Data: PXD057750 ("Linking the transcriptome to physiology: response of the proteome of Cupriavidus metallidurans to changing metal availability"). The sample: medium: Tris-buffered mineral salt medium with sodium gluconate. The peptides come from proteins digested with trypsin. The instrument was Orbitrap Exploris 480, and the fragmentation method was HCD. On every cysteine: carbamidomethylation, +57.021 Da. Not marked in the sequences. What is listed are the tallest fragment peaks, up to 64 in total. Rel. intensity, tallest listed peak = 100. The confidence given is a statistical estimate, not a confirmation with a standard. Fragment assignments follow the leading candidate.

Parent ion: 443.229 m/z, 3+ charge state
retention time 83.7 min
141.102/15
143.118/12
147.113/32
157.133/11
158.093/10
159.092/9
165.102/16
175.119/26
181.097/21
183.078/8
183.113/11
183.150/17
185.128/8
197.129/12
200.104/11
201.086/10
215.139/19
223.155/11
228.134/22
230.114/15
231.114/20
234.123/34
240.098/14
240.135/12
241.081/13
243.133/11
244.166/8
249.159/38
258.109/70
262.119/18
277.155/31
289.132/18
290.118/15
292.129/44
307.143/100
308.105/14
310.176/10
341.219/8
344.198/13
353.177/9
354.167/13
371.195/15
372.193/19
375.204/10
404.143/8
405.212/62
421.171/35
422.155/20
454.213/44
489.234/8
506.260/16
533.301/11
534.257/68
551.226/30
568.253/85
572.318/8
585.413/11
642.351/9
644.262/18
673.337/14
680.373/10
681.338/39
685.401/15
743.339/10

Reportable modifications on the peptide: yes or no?
Nope.

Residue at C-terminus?
Lysine (K)

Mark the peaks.
m/z 147.113: y1
m/z 249.159: a2
m/z 277.155: b2
m/z 289.132: y2-H2O
m/z 290.118: y2-NH3
m/z 307.143: y2
m/z 341.219: internal-IIN
m/z 371.195: internal-QEI
m/z 375.204: internal-INF
m/z 405.212: b3
m/z 421.171: internal-YQE
m/z 454.213: y3
m/z 506.260: a4
m/z 534.257: b4
m/z 551.226: y4-NH3
m/z 568.253: y4
m/z 681.338: y5

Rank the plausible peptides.
IYQEIINFCK
Conf.: 99%
Runners-up: none found

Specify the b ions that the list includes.
b2, b3 and b4.

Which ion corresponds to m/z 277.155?
m/z 277.155 is identified as b2, representing the first 2 residues (IY), charge 1+.